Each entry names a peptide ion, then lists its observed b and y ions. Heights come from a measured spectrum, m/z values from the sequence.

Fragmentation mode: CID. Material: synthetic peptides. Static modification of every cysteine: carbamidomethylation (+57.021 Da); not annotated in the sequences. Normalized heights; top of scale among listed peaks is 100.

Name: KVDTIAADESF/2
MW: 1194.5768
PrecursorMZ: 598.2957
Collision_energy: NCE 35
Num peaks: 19
228.171 1 b2
253.118 28 y2
343.198 8 b3
382.161 6 y3
444.245 8 b4
472.240 6 b9²⁺
497.188 46 y4
515.756 27 b10²⁺
557.329 84 b5
568.225 31 y5
628.366 41 b6
639.262 65 y6
699.404 100 b7
752.346 9 y7
814.430 25 b8
853.394 5 y8
943.473 46 b9
968.421 4 y9
1030.505 56 b10

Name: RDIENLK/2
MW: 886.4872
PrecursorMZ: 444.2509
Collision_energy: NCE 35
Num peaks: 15
147.113 25 y1
257.635 2 b4²⁺
260.197 16 y2
272.135 14 b2
314.656 4 b5²⁺
366.200 10 y6²⁺
371.198 8 b6²⁺
374.240 33 y3
385.219 16 b3
503.282 3 y4
514.262 48 b4
616.366 15 y5
628.305 80 b5
731.393 6 y6
741.389 100 b6

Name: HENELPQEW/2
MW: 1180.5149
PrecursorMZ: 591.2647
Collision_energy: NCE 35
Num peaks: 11
205.097 10 y1
334.140 5 y2
462.198 3 y3
489.220 13 b8²⁺
510.194 6 b4
559.251 89 y4
623.278 100 b5
672.335 6 y5
720.331 3 b6
848.390 14 b7
977.432 32 b8

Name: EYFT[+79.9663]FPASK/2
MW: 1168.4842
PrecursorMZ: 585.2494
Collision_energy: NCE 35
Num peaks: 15
201.621 1 y4²⁺
234.145 7 y2
275.155 4 y5²⁺
293.113 5 b2
305.182 6 y3
365.662 1 y6²⁺
402.235 100 y4
439.196 41 y7²⁺
440.182 6 b3
520.728 2 y8²⁺
549.303 29 y5
730.317 29 y6
768.264 4 b5
877.386 13 y7
1023.386 2 b8

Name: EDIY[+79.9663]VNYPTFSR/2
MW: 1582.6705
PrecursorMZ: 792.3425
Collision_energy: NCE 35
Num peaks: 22
262.151 2 y2
358.161 2 b3
409.219 3 y3
492.251 1 y8²⁺
510.267 3 y4
601.191 5 b4
607.320 100 y5
613.766 3 y9²⁺
670.308 11 y10²⁺
700.259 10 b5
727.821 6 y11²⁺
770.383 39 y6
814.302 5 b6
884.426 31 y7
977.365 25 b7
983.495 19 y8
1074.418 1 b8
1175.466 1 b9
1226.524 9 y9
1322.534 3 b10
1339.608 1 y10
1409.566 1 b11